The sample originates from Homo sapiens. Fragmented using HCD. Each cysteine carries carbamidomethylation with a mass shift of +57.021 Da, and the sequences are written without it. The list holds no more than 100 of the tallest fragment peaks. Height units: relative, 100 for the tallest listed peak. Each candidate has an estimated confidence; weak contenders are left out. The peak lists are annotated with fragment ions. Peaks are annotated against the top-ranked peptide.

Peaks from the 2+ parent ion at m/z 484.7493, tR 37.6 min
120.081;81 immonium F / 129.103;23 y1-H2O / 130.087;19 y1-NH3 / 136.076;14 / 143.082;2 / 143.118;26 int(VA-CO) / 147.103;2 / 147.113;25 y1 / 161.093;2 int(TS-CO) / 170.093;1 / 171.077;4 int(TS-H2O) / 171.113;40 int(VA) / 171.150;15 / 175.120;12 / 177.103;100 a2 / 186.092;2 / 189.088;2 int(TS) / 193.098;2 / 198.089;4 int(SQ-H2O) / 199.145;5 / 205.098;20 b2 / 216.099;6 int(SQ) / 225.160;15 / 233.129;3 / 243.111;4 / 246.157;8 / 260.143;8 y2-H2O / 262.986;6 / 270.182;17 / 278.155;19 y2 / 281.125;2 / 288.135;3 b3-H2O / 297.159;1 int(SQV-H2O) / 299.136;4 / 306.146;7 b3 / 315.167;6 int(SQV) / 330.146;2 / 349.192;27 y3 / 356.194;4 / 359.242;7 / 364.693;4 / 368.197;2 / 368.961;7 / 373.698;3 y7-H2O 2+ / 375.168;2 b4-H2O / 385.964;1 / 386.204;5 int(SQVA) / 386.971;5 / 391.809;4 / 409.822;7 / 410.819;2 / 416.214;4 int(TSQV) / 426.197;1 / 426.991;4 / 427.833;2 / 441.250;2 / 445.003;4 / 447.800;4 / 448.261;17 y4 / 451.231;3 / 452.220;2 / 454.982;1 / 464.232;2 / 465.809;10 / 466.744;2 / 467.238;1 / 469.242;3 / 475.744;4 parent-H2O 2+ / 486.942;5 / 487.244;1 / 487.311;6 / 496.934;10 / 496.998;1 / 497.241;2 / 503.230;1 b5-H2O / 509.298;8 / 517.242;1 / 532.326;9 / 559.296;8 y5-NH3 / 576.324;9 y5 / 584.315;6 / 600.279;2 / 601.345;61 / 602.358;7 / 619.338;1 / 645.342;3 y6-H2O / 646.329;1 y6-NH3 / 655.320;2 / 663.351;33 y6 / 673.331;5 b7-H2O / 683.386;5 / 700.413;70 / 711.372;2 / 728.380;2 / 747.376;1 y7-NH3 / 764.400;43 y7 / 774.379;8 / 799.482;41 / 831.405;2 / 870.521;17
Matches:
- GFTSQVAMK	very strong, 99%
Modifications: none
Formula: C42H69N11O13S
Calculated mass: 967.4797 Da
Organism: Homo sapiens
Precursor neutral mass: 967.484 Da
Stretches of unproven order: G1-F2